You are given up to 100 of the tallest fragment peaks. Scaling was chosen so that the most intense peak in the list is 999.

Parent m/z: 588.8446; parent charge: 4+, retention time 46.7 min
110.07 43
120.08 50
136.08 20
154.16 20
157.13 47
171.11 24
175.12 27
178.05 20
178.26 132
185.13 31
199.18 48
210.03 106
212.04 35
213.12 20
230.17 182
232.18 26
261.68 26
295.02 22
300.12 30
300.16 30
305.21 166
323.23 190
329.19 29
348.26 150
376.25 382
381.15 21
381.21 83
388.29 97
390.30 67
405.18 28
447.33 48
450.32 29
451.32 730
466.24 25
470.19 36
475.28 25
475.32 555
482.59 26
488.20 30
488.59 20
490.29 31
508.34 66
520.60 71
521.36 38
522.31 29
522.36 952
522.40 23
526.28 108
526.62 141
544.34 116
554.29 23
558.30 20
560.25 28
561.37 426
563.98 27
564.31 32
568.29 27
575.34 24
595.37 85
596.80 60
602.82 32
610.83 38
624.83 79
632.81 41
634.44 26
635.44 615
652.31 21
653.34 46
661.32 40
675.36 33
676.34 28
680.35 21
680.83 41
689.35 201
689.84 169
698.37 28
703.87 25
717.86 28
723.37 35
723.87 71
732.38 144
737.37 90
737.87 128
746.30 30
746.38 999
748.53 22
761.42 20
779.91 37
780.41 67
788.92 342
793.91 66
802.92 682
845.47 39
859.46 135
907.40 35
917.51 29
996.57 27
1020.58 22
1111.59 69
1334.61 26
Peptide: LGETYK(tmtpro)DHENIIIAK(tmtpro)
Certainty: very strong, 99%
Modified residues: a TMTpro tag on K6 and a TMTpro tag on K15 | Molecular formula: C94[13C]14H176N22[15N]4O31 | Theoretical neutral mass: 2351.3346 Da | Share of listed intensity explained: 50% | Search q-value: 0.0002 | Protein: Protein disulfide-isomerase (P4hb, P09103) | Taxon: Mus musculus | Observed mass: 2351.349 Da
Assignments:
746.38,b10 2+
522.36,y2
451.32,y1
802.92,b11 2+
635.44,y3
689.35,b9 2+
305.21,whole tag
859.46,b12 2+
737.87,b10-NH3 2+
544.34,y7-NH3 2+
737.37,b10-H2O 2+
624.83,b8 2+
1111.59,b7
793.91,b11-H2O 2+
157.13,internal-IA-CO
110.07,immonium H
185.13,internal-IA
300.16,b3
996.57,b6
261.68,y2 2+
171.11,b2
748.53,y4
381.15,internal-HEN
680.35,b9-H2O 2+
136.08,immonium Y

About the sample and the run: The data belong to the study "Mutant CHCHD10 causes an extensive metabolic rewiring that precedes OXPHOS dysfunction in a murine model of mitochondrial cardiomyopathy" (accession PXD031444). Sample: Mus musculus. The study asks how mutant CHCHD10 drives metabolic rewiring and the mitochondrial integrated stress response in the heart before bioenergetic failure. Heart tissue from CHCHD10 knock-in mutant mice and wild-type controls was profiled by proteomics. Sample details: material: heart. Digestion enzyme: trypsin. Peptides were fragmented with HCD and the spectra were recorded on Orbitrap Fusion Lumos.